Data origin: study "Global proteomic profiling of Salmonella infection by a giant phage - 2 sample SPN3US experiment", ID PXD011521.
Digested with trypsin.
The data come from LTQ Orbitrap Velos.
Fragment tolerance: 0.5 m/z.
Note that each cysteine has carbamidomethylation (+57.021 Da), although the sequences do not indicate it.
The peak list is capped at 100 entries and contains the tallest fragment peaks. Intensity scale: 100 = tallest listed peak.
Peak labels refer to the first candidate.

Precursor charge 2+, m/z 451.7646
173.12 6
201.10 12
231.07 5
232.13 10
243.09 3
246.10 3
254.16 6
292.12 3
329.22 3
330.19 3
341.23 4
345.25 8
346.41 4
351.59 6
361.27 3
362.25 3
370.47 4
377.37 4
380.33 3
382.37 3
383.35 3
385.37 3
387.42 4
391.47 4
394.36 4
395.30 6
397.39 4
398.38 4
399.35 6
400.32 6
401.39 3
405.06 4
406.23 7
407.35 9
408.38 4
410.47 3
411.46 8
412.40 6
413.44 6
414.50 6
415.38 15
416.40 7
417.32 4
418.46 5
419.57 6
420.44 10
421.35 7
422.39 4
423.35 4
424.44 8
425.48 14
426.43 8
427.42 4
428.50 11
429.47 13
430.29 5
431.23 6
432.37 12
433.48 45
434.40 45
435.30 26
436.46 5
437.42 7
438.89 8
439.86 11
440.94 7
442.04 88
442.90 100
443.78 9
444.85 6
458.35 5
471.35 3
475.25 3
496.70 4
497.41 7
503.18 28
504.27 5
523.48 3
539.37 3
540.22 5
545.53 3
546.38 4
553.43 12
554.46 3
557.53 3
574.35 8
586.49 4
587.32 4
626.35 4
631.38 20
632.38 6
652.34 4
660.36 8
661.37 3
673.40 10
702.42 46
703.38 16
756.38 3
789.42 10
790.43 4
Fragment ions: y2 +VK at 246.10; y3 +V at 345.25; y4 +S at 432.37; y5 +A at 503.18; y6 +A at 574.35; y7 +G at 631.38; y8 +A at 702.42; y9 +S at 789.42; b2 +LS at 201.10; b4 +AG at 329.22; b6 +AA at 471.35; b9 +SVV at 756.38; b3-H2O at 254.16; b7-H2O at 540.22; a2 at 173.12; precursor-H2O(2+) at 442.90; y5+i at 504.27; y7+i at 632.38; y8+i at 703.38; y9+i at 790.43
ID: LSAGAASVVK - 99%
Mods: none
Elemental formula: C39H71N11O13
Calculated mass: 901.5233 Da